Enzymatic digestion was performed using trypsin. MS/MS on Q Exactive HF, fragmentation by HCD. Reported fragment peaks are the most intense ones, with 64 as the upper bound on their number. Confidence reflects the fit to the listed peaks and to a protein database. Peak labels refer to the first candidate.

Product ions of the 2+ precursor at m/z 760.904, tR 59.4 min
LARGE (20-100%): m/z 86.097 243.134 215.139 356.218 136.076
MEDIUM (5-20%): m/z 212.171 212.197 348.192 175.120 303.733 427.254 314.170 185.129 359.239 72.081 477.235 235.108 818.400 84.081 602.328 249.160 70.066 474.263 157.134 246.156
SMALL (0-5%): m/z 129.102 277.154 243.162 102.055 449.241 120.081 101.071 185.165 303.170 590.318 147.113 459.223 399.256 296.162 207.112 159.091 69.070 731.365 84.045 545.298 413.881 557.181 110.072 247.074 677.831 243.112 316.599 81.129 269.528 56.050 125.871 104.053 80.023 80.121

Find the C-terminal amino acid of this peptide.
Residue: arginine (R).

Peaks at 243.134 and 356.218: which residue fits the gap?
Delta = 113.084; match: leucine or isoleucine (L/I) (residue mass 113.084).

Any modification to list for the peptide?
No modification to report.

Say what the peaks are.
175.120,y1
246.156,y2
359.239,y3
474.263,y4
602.328,y5
731.365,y6
818.400,y7
243.134,b2
356.218,b3
427.254,b4
590.318,b5
215.139,a2
399.256,a4
157.134,int(IA-CO)
185.129,int(IA)
207.112,int(AY-CO)
235.108,int(AY)
249.160,int(YL-CO)
277.154,int(YL)
296.162,int(EIA-H2O)
314.170,int(EIA)
348.192,int(IAY)
477.235,int(EIAY)
84.045,imm(E-H2O)
86.097,imm(L/I)
101.071,imm(Q)
102.055,imm(E)
136.076,imm(Y)

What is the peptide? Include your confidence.
IEIAYLSEQDLAR
Confidence: 99%
Competing matches: none found